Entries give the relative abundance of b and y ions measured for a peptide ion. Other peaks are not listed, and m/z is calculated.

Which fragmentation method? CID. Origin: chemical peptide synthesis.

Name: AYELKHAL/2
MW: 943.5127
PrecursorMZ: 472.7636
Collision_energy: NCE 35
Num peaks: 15
203.139 15 y(2)
235.108 59 b(2)
340.198 42 y(3)
355.713 18 y(6)(2+)
364.150 24 b(3)
371.698 24 b(6)(2+)
407.216 89 b(7)(2+)
437.245 53 y(7)(2+)
477.234 3 b(4)
581.377 59 y(5)
605.329 2 b(5)
710.420 100 y(6)
742.388 6 b(6)
813.425 7 b(7)
873.483 1 y(7)

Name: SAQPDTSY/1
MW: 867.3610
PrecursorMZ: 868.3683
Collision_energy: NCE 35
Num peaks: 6
370.161 1 y(3)
499.215 2 b(5)
582.241 100 y(5)
600.262 16 b(6)
687.294 31 b(7)
710.299 15 y(6)

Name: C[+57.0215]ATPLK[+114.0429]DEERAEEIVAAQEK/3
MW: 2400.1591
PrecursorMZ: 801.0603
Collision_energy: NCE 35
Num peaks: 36
232.075 1 b(2)
333.123 7 b(3)
404.214 2 y(3)
444.245 2 y(8)(2+)
475.251 5 y(4)
515.237 1 b(8)(2+)
543.260 2 b(5)
544.285 2 y(10)(2+)
546.288 8 y(5)
622.336 4 y(11)(2+)
645.357 12 y(6)
657.809 3 b(10)(2+)
686.857 10 y(12)(2+)
693.328 5 b(11)(2+)
751.378 10 y(13)(2+)
757.849 13 b(12)(2+)
758.441 10 y(7)
785.397 5 b(6)
808.892 6 y(14)(2+)
822.370 4 b(13)(2+)
878.912 6 b(14)(2+)
887.483 8 y(8)
928.446 6 b(15)(2+)
929.961 13 y(15)(2+)
963.965 4 b(16)(2+)
986.503 5 y(16)(2+)
999.483 4 b(17)(2+)
1016.526 3 y(9)
1029.467 5 b(8)
1035.029 100 y(17)(2+)
1063.513 2 b(18)(2+)
1085.553 39 y(18)(2+)
1087.563 8 y(10)
1121.072 1 y(19)(2+)
1128.034 2 b(19)(2+)
1158.510 2 b(9)

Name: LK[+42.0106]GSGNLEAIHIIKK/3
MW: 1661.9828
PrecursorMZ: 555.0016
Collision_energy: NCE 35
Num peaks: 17
284.197 10 b(2)
341.218 1 b(3)
411.782 2 y(7)(2+)
501.376 2 y(4)
532.845 1 y(9)(2+)
581.814 2 b(11)(2+)
599.315 1 b(6)
618.377 2 y(11)(2+)
638.435 6 y(5)
661.893 4 y(12)(2+)
690.404 100 y(13)(2+)
694.898 5 b(13)(2+)
751.519 2 y(6)
758.946 3 b(14)(2+)
775.457 11 y(14)(2+)
822.556 2 y(7)
951.599 1 y(8)

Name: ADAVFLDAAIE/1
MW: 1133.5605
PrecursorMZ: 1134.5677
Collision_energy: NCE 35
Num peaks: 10
518.246 1 y(5)
617.329 4 b(6)
631.330 3 y(6)
732.356 7 b(7)
778.398 2 y(7)
803.393 18 b(8)
874.430 78 b(9)
877.467 1 y(8)
987.515 100 b(10)
1063.531 1 y(10)

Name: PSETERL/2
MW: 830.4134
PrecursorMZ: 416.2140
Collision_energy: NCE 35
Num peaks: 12
132.102 2 y(1)
185.092 28 b(2)
259.650 4 y(4)(2+)
288.203 16 y(2)
314.135 13 b(3)
324.172 1 y(5)(2+)
350.667 22 b(6)(2+)
518.293 55 y(4)
544.225 5 b(5)
647.336 100 y(5)
700.326 2 b(6)
734.368 95 y(6)

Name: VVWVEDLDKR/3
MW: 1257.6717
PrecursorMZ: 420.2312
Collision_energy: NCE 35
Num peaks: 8
199.144 21 b(2)
303.214 4 y(2)
385.223 2 b(3)
388.201 2 y(6)(2+)
437.735 9 y(7)(2+)
530.775 51 y(8)(2+)
531.325 100 y(4)
580.309 6 y(9)(2+)

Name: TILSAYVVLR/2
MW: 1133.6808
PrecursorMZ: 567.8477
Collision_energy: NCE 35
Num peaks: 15
175.119 2 y(1)
215.139 25 b(2)
288.203 11 y(2)
328.223 11 b(3)
387.271 12 y(3)
415.255 5 b(4)
460.782 17 y(8)(2+)
486.340 21 y(4)
649.403 39 y(5)
720.440 16 y(6)
748.424 5 b(7)
807.472 45 y(7)
847.492 7 b(8)
920.556 100 y(8)
960.576 4 b(9)

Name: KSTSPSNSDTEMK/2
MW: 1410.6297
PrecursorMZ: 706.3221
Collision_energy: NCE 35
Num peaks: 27
216.134 2 b(2)
278.153 33 y(2)
317.182 3 b(3)
404.214 8 b(4)
407.196 2 y(3)
501.267 5 b(5)
503.228 3 b(10)(2+)
504.719 10 y(9)(2+)
508.244 64 y(4)
548.235 6 y(10)(2+)
567.749 3 b(11)(2+)
588.299 3 b(6)
623.271 7 y(5)
633.269 5 b(12)(2+)
642.275 5 y(12)(2+)
710.303 2 y(6)
789.374 2 b(8)
824.345 6 y(7)
904.401 70 b(9)
911.378 10 y(8)
1005.448 6 b(10)
1008.430 100 y(9)
1095.462 32 y(10)
1134.491 77 b(11)
1196.510 36 y(11)
1265.531 38 b(12)
1283.542 75 y(12)

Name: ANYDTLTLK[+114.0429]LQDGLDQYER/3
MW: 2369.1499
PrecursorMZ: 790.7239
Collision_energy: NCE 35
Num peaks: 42
304.162 14 y(2)
349.151 13 b(3)
355.659 1 y(5)(2+)
412.201 2 y(6)(2+)
440.712 2 y(7)(2+)
464.178 13 b(4)
467.225 22 y(3)
498.225 5 y(8)(2+)
562.254 14 y(9)(2+)
565.225 15 b(5)
567.793 5 b(9)(2+)
595.283 30 y(4)
618.796 35 y(10)(2+)
624.335 11 b(10)(2+)
678.309 29 b(6)
688.364 15 b(11)(2+)
710.310 75 y(5)
739.865 75 y(11)(2+)
745.878 49 b(12)(2+)
774.389 9 b(13)(2+)
779.357 38 b(7)
796.407 17 y(12)(2+)
823.394 17 y(6)
830.931 11 b(14)(2+)
846.931 89 y(13)(2+)
880.416 68 y(7)
888.444 15 b(15)(2+)
892.441 29 b(8)
903.473 51 y(14)(2+)
952.473 9 b(16)(2+)
953.997 44 y(15)(2+)
995.443 73 y(8)
1011.511 77 y(16)(2+)
1034.005 4 b(17)(2+)
1093.042 100 y(17)(2+)
1098.526 12 b(18)(2+)
1123.501 21 y(9)
1134.579 22 b(9)
1150.064 5 y(18)(2+)
1236.585 11 y(10)
1247.663 10 b(10)
1375.722 3 b(11)

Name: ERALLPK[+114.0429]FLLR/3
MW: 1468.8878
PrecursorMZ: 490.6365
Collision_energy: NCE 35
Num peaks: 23
175.119 3 y(1)
201.147 1 y(3)(2+)
288.203 8 y(2)
292.182 2 b(5)(2+)
340.708 11 b(6)(2+)
357.188 2 b(3)
395.750 2 y(5)(2+)
401.287 10 y(3)
444.277 100 y(6)(2+)
461.777 19 b(7)(2+)
470.272 15 b(4)
500.819 5 y(7)(2+)
535.311 3 b(8)(2+)
548.355 23 y(4)
557.361 2 y(8)(2+)
583.356 64 b(5)
591.853 5 b(9)(2+)
592.879 3 y(9)(2+)
648.395 3 b(10)(2+)
670.930 2 y(10)(2+)
680.409 1 b(6)
790.493 2 y(5)
887.546 5 y(6)

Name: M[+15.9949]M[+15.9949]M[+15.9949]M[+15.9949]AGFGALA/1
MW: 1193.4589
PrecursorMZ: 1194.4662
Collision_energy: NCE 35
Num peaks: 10
442.113 3 b(3)
589.149 9 b(4)
660.186 14 b(5)
717.207 5 b(6)
753.360 4 y(8)
864.276 34 b(7)
900.395 13 y(9)
921.297 7 b(8)
992.334 39 b(9)
1105.418 100 b(10)

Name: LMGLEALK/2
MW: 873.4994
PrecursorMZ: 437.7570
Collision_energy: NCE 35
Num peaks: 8
245.132 19 b(2)
302.153 1 b(3)
381.215 2 y(7)(2+)
460.277 3 y(4)
573.361 1 y(5)
630.382 100 y(6)
728.401 1 b(7)
761.423 9 y(7)

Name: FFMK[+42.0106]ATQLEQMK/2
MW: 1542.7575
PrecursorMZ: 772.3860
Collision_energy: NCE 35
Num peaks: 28
278.153 8 y(2)
295.144 11 b(2)
388.702 9 y(6)(2+)
406.212 16 y(3)
426.185 10 b(3)
448.720 7 b(7)(2+)
505.262 2 b(8)(2+)
535.254 42 y(4)
559.797 5 y(9)(2+)
569.784 3 b(9)(2+)
596.290 31 b(4)
625.318 100 y(10)(2+)
633.813 3 b(10)(2+)
648.339 43 y(5)
667.327 39 b(5)
698.852 11 y(11)(2+)
699.333 7 b(11)(2+)
776.397 1 y(6)
877.445 74 y(7)
896.433 21 b(7)
948.482 90 y(8)
1009.518 34 b(8)
1118.587 41 y(9)
1138.560 28 b(9)
1249.628 19 y(10)
1266.619 17 b(10)
1396.696 2 y(11)
1397.659 20 b(11)